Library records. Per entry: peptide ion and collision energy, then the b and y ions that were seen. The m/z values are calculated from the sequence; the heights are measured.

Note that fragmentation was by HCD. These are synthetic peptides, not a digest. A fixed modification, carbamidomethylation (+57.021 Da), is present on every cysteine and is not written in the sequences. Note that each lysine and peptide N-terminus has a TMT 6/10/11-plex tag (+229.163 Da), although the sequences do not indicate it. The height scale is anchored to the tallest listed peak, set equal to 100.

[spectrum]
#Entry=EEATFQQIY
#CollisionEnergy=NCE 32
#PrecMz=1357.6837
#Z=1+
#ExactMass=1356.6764
'182.081','3' y1
'295.165','1' y2
'359.213','31' b1
'488.255','70' b2
'559.292','72' b3
'660.340','100' b4
'807.409','63' b5
'935.467','86' b6
'1063.526','82' b7
'1176.610','22' b8

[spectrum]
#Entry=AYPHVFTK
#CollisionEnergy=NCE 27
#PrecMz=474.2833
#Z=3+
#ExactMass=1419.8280
'349.695','100' b4++
'376.276','10' y1
'399.229','32' b5++
'464.271','27' b2
'472.763','8' b6++
'477.323','30' y2
'479.290','2' y6++
'523.287','2' b7++
'561.323','11' b3
'624.392','64' y3
'698.382','13' b4
'723.460','18' y4
'860.519','1' y5

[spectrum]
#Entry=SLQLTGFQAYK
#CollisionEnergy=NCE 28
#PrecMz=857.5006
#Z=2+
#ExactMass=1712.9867
'317.202','46' b1
'376.276','87' y1
'430.286','61' b2
'539.339','54' y2
'558.345','100' b3
'610.376','46' y3
'671.429','91' b4
'738.435','40' y4
'772.477','69' b5
'829.498','27' b6
'885.503','26' y5
'942.525','79' y6
'976.567','32' b7
'1043.572','71' y7
'1104.625','27' b8
'1156.656','34' y8
'1175.662','28' b9
'1284.715','26' y9
'1338.725','24' b10
'1397.799','15' y10

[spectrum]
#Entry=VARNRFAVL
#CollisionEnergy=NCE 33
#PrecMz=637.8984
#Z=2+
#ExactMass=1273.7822
'132.102','7' y1
'231.170','7' y2
'329.239','17' b1
'400.276','12' b2
'413.764','40' b5++
'449.276','3' y4
'487.298','10' b6++
'522.817','29' b7++
'556.377','9' b3
'572.351','100' b8++
'605.377','7' y5
'670.420','5' b4
'719.420','9' y6
'946.558','7' y8

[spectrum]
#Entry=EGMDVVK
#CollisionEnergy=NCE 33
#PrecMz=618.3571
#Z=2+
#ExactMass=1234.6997
'359.213','43' b1
'376.276','72' y1
'416.234','13' b2
'475.344','33' y2
'547.275','15' b3
'574.413','75' y3
'662.302','100' b4
'689.440','17' y4
'761.370','27' b5
'820.480','6' y5
'860.439','25' b6
'877.501','28' y6

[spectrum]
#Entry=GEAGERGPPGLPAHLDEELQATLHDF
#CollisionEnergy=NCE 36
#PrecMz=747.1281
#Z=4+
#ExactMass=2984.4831
'281.113','1' y2
'287.192','2' b1
'415.222','6' b6++
'416.234','11' b2
'418.172','31' y3
'443.733','3' b7++
'487.271','10' b3
'519.277','10' b14+++
'531.256','5' y4
'544.293','19' b4
'556.972','4' b15+++
'569.296','20' b10++
'579.281','2' y15+++
'595.314','25' b16+++
'625.838','55' b11++
'638.329','16' b17+++
'673.335','27' b5
'674.365','24' b12++
'681.343','39' b18+++
'703.341','8' y6
'709.883','100' b13++
'719.038','17' b19+++
'719.692','20' y20+++
'761.724','13' b20+++
'778.413','18' b14++
'785.403','6' b21+++
'831.400','3' y7
'834.955','3' b15++
'892.468','6' b16++
'944.484','16' y8
'1021.511','6' b18++
'1078.053','3' b19++
'1079.034','4' y20++
'1080.564','14' b9
'1202.569','3' y10
'1250.669','3' b11
'1317.596','5' y11

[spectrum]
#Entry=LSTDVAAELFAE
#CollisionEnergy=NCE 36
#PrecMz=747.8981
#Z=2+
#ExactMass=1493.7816
'148.060','15' y1
'219.098','17' y2
'343.254','6' b1
'366.166','7' y3
'531.334','2' b3
'646.361','41' b4
'745.429','56' b5
'816.466','70' b6
'887.504','42' b7
'1016.546','100' b8
'1129.630','19' b9

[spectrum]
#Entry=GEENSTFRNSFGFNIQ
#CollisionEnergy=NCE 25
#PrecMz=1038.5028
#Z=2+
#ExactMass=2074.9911
'147.076','4' y1
'260.160','4' y2
'416.234','7' b2
'545.277','8' b3
'632.810','5' b9++
'659.320','6' b4
'725.362','3' y6
'749.860','5' b11++
'778.371','4' b12++
'812.394','3' y7
'851.905','14' b13++
'908.926','42' b14++
'965.468','100' b15++
'1150.569','6' b8
'1264.612','4' b9
'1351.644','3' b10
'1417.686','4' y12
'1531.729','6' y13
'1660.771','4' y14